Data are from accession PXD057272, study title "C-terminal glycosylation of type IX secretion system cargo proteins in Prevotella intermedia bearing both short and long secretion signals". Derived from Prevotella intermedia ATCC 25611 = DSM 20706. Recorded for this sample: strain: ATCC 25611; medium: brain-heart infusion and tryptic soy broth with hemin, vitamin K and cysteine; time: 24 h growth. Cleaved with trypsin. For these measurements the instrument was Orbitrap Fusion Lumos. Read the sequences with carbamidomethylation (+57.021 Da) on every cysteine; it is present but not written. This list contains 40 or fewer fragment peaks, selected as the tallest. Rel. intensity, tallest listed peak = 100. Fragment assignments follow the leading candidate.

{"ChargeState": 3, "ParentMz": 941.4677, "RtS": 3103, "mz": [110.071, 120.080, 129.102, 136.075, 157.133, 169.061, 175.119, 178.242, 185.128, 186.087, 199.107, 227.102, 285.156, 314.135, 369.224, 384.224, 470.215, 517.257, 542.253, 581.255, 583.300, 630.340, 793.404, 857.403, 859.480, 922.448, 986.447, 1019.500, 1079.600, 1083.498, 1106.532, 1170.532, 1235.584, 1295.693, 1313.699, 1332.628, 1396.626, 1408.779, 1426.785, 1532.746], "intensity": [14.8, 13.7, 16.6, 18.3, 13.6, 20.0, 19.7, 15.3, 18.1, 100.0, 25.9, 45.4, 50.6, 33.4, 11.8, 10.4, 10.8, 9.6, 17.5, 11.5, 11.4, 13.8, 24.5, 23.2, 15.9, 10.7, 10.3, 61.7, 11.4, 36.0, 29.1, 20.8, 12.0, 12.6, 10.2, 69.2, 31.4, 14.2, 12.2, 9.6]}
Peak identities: 175.12 y1; 581.26 y4; 857.40 y6; 986.45 y7; 1083.50 y8; 542.25 y8^2+; 1170.53 y9; 1396.63 y11; 186.09 b2; 285.16 b3; 384.22 b4; 1079.60 b10; 1313.70 b12; 1426.79 b13; 517.26 y4-CH4SO; 630.34 y5-CH4SO; 793.40 y6-CH4SO; 922.45 y7-CH4SO; 1019.50 y8-CH4SO; 1106.53 y9-CH4SO; 1332.63 y11-CH4SO; 1532.75 y13-CH4SO; 169.06 b2-NH3; 1295.69 b12-H2O; 1408.78 b13-H2O; 199.11 int PE-CO; 227.10 int PE; 314.14 int PES; 470.22 int NFHA; 110.07 imm. H; 120.08 imm. F; 136.08 imm. Y
Proposed peptide: GQVVLLNFHAFSLPESPEYIM[Oxidation]QMR, probability 0.70; GQVVLLNFHAFSLPESPEYIMQM[Oxidation]R, probability 0.30
Too few site-determining ions to place the modification firmly.